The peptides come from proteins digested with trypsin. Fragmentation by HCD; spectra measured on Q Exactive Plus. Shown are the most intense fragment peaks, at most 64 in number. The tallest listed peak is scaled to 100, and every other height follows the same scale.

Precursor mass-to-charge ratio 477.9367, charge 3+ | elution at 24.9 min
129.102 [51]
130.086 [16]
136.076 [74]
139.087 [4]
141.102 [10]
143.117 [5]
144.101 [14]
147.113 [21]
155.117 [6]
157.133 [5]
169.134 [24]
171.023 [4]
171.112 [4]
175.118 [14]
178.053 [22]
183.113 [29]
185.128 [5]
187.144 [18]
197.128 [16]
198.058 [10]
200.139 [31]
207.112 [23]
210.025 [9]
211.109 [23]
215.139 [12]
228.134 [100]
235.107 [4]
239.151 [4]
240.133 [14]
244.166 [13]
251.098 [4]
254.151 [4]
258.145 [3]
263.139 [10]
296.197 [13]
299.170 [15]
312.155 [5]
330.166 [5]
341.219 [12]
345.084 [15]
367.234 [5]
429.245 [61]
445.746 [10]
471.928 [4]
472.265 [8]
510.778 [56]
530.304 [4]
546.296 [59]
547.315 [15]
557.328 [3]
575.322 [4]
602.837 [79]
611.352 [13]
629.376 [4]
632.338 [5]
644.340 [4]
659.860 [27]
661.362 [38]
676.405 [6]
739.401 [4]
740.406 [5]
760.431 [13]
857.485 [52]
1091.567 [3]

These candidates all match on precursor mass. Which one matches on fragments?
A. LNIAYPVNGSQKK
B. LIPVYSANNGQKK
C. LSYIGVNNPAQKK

A

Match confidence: very strong, 99%
Peaks accounted for:
- y1-H2O+, 129.102
- y1-NH3+, 130.086
- imm Y, 136.076
- y1+, 147.113
- int. IA-CO, 157.133
- int. PV-CO, 169.134
- int. IA, 185.128
- int. PV, 197.128
- a2+, 200.139
- int. AY-CO, 207.112
- b2-NH3+, 211.109
- b2+, 228.134
- int. AY, 235.107
- int. NIA, 299.170
- b3+, 341.219
- y8++, 429.245
- precursor-H2O+++, 471.928
- precursor-NH3+++, 472.265
- y9++, 510.778
- y10++, 546.296
- y5+, 547.315
- b5+, 575.322
- y11++, 602.837
- y6-NH3+, 644.340
- y12++, 659.860
- y6+, 661.362
- y7+, 760.431
- y8+, 857.485